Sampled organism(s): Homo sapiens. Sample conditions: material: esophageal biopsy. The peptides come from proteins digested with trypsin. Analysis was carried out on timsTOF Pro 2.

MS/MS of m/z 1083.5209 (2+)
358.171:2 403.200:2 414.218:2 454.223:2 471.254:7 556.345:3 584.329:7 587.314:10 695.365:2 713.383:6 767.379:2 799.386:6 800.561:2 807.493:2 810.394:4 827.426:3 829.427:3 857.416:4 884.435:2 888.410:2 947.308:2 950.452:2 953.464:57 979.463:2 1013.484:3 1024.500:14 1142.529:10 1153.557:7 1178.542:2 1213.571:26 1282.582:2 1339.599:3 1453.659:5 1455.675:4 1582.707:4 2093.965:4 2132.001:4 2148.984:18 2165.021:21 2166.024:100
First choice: AASQILENGEEAPGPDPSLDR
Probability: 99%
Modified residues: none
Molecular formula: C90H144N26O36
Calculated monoisotopic mass: 2165.0237 Da
Precursor error: +1.7 ppm
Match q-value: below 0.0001
From protein: Synaptotagmin-like protein 1 (SYTL1, Q8IYJ3)
Species: Homo sapiens
Measured neutral mass: 2165.027 Da
Annotation:
| m/z | ion |
|---|---|
| 587.31 | y5 |
| 799.39 | y7 +PD |
| 953.46 | y9 +PG |
| 1024.50 | y10 +A |
| 1153.56 | y11 +E |
| 1282.58 | y12 +E |
| 1339.60 | y13 +G |
| 1453.66 | y14 +N |
| 1582.71 | y15 +E |
| 358.17 | b4 |
| 471.25 | b5 +I |
| 584.33 | b6 +L |
| 713.38 | b7 +E |
| 827.43 | b8 +N |
| 884.44 | b9 +G |
| 1013.48 | b10 +E |
| 1142.53 | b11 +E |
| 1213.57 | b12 +A |
| 454.22 | b5-NH3 |
| 695.37 | b7-H2O |
| 810.39 | b8-NH3 |
| 556.35 | a6 |
| 2166.02 | p |